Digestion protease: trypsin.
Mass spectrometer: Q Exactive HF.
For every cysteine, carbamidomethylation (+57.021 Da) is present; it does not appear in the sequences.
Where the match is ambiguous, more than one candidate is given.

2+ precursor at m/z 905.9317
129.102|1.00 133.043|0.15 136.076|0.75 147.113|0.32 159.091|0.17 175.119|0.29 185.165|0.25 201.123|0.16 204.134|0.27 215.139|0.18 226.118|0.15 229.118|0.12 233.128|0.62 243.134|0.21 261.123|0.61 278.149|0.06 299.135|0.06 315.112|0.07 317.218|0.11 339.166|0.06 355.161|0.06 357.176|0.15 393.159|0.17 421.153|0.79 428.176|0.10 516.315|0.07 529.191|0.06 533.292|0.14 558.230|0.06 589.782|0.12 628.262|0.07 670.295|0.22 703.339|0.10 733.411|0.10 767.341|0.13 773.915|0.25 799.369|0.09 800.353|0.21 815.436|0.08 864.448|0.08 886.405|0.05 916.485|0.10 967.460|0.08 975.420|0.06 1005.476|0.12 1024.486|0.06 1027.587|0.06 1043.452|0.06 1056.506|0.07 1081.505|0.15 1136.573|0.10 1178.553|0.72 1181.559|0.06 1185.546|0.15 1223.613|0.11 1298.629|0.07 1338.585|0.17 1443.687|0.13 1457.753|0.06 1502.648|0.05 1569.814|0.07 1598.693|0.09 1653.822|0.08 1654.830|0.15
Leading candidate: LVPYCPGCMTVSEIGK 0.99
Precursor mass error: +1.4 ppm; Share of listed intensity explained: 47%; Bond coverage: 11 of 15; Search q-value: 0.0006; Observed mass: 1809.849 Da
Matched peaks: {"y1-H2O": 129.102, "C(cam) immonium": 133.043, "Y immonium": 136.076, "y1": 147.113, "a2": 185.165, "y2": 204.134, "int(CPG)": 315.112, "y3": 317.218, "int(PYC)": 421.153, "y5": 533.292, "y11 2+": 589.782, "y7": 733.411, "y8": 864.448, "y9": 1024.486, "y10": 1081.505, "y11": 1178.553, "y12": 1338.585, "y14": 1598.693}